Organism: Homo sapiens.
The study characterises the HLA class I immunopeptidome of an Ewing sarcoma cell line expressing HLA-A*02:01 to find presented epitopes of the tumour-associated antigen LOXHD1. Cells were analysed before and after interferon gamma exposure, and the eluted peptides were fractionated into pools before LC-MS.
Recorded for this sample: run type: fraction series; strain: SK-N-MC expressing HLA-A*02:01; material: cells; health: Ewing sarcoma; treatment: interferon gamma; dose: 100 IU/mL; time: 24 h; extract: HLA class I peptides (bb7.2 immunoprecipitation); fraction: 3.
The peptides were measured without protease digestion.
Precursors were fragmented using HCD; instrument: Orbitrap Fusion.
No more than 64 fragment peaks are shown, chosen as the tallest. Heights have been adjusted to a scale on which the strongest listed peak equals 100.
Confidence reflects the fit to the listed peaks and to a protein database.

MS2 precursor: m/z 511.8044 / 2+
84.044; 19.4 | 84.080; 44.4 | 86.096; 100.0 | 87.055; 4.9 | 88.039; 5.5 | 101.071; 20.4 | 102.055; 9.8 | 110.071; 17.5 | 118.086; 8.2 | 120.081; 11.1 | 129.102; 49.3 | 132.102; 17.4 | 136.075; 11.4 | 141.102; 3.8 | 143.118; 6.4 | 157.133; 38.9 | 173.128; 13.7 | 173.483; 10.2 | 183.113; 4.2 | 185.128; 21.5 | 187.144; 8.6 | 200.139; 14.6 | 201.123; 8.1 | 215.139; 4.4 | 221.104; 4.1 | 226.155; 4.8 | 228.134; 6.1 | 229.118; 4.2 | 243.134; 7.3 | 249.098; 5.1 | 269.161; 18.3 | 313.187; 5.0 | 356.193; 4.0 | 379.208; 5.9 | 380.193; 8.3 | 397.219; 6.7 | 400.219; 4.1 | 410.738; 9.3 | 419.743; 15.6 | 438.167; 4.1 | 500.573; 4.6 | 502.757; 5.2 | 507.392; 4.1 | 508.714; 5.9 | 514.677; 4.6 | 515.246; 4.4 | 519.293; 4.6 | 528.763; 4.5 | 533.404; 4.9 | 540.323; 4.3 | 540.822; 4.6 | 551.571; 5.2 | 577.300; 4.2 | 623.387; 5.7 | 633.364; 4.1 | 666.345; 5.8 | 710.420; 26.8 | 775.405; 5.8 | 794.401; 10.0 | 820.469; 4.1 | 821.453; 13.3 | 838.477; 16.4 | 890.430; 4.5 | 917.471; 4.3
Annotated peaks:
| m/z | ion |
|---|---|
| 132.10 | y1 |
| 269.16 | y2 |
| 397.22 | y3 |
| 623.39 | y5 |
| 710.42 | y6 |
| 838.48 | y7 |
| 419.74 | y7^2+ |
| 185.13 | b2 |
| 313.19 | b3 |
| 400.22 | b4 |
| 379.21 | y3-H2O |
| 380.19 | y3-NH3 |
| 820.47 | y7-H2O |
| 821.45 | y7-NH3 |
| 410.74 | y7-H2O^2+ |
| 157.13 | a2 |
| 173.13 | internal SL-CO |
| 183.11 | internal SL-H2O |
| 201.12 | internal SL |
| 84.04 | imm(Q-NH3) |
| 86.10 | imm(L/I) |
| 101.07 | imm(Q) |
| 110.07 | imm(H) |
Peptide call: ALQSLLQHL (0.99)
Modified residues: none
Elemental formula: C46H79N13O13
Precursor error: +2.2 ppm
Intensity explained: 55%
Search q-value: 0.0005
From protein: Melanoma antigen preferentially expressed in tumors (PRAME, P78395)
Organism: Homo sapiens
Measured neutral mass: 1021.594 Da